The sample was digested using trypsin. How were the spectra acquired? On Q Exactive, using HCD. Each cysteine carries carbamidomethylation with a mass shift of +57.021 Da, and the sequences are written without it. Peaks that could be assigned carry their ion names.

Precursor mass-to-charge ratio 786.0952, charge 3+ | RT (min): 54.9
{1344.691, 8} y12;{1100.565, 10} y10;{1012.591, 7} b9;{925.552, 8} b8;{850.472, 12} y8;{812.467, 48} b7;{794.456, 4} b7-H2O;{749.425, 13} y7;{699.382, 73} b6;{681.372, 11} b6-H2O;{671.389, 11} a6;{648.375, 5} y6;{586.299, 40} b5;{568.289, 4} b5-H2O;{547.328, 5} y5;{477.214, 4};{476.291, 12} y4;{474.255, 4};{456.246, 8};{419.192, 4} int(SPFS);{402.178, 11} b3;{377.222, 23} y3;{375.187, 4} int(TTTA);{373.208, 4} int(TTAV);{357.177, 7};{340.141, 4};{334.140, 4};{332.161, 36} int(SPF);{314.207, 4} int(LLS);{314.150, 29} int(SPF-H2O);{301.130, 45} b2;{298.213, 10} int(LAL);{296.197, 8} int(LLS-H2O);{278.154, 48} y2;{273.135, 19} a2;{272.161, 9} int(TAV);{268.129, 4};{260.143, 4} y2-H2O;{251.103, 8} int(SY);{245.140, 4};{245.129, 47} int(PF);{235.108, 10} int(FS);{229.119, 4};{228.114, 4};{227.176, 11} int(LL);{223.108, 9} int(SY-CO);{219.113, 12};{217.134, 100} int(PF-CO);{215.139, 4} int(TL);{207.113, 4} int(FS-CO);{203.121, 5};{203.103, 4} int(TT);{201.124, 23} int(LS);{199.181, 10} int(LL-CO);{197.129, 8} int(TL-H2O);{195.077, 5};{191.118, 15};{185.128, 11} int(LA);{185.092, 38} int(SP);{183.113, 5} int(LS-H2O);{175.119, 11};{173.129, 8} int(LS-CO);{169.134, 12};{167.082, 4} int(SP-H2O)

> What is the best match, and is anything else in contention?
HYTLALLLSPFSYTTTAVVMK (0.99)